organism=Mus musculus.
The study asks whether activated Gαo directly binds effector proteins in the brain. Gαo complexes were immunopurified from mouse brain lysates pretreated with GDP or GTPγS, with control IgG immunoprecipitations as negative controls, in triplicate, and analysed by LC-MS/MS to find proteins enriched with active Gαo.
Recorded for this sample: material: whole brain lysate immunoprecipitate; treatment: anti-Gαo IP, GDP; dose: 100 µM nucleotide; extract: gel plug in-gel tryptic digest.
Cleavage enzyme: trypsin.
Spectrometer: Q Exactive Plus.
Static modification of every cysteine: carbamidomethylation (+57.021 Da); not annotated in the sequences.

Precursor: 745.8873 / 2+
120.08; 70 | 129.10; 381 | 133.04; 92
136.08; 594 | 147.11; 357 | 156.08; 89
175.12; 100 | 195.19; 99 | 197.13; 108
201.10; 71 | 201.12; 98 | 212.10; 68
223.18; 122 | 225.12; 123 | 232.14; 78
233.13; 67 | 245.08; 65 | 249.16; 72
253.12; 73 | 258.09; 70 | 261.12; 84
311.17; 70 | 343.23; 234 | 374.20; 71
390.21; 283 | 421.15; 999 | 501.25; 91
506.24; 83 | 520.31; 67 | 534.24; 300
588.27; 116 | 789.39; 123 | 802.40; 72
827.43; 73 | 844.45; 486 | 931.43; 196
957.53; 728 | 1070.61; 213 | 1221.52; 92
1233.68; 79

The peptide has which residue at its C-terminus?
K = lysine.

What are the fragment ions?
147.11,y1 +K
343.23,y3 +PV
844.45,y8
957.53,y9 +I
1070.61,y10 +I
1233.68,y11 +Y
258.09,b2 +CP
421.15,b3 +Y
534.24,b4 +I
129.10,y1-H2O
827.43,y8-NH3
133.04,a1
506.24,a4
197.13,int PV
233.13,int PY-CO
261.12,int PY
374.20,int PYI
136.08,imm Y

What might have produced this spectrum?
CPYIIGTTNQPVK
Assignment confidence: 99%

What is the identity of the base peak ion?
It is b3 at m/z 421.15: the first 3 residues (CPY), charge 1+.

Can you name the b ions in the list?
b2, b3 and b4.

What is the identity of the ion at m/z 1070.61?
For m/z 1070.61, the assignment is y10: the last 10 residues (IIGTTNQPVK), charge 1+.

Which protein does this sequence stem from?
Neuron navigator 1 (Nav1, Q8CH77), residues 1649 to 1661.